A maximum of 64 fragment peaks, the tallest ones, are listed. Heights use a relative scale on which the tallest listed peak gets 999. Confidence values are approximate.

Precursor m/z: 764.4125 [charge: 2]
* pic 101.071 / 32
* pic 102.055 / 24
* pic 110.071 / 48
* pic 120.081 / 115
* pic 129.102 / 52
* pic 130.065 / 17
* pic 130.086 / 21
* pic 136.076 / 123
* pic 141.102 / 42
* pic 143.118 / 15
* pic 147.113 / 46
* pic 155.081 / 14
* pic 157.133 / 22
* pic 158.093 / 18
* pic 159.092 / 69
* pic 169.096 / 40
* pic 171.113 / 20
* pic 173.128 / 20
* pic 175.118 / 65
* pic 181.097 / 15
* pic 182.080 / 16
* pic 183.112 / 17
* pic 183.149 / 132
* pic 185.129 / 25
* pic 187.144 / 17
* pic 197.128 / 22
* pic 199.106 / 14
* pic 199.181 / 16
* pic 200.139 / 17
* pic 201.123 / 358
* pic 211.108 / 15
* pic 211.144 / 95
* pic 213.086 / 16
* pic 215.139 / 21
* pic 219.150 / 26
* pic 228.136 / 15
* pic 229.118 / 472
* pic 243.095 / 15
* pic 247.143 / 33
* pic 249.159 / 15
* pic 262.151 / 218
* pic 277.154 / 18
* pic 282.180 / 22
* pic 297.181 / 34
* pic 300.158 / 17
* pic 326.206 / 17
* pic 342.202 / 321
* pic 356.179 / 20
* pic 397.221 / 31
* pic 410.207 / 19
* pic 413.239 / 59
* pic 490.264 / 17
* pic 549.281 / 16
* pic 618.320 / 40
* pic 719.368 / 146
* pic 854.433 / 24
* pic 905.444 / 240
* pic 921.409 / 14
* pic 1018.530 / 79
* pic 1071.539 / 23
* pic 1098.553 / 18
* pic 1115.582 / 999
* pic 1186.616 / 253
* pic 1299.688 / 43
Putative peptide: DIIAPLWTQLDSR
Estimated probability: 0.50
Lower-ranked matches: DLIAPLWTQLDSR, 0.50
The sequence fits with Ile and with Leu.
Fragment matches under the best match:
y1 175.118
y2 262.151
y4 490.264
y5 618.320
y6 719.368
y7 905.444
y8 1018.530
y9 1115.582
y10 1186.616
b2 229.118
b3 342.202
b4 413.239
y1-NH3 158.093
y9-NH3 1098.553
b2-H2O 211.108
a2 201.123
int(AP-CO) 141.102
int(IA-CO) 157.133
int(AP) 169.096
int(PL-CO) 183.149
int(IA) 185.129
int(PL) 211.144
int(IAP) 282.180
int(PLW) 397.221
Imm-Q 101.071
Imm-W 159.092

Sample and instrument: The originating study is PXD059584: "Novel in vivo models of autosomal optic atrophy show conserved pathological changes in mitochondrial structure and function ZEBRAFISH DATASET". The sample was sourced from Danio rerio. Experimental condition: material: larval heads. Enzyme used for proteolysis: trypsin. Run on Q Exactive. Charge deconvolution was applied to those fragments whose charge was readable.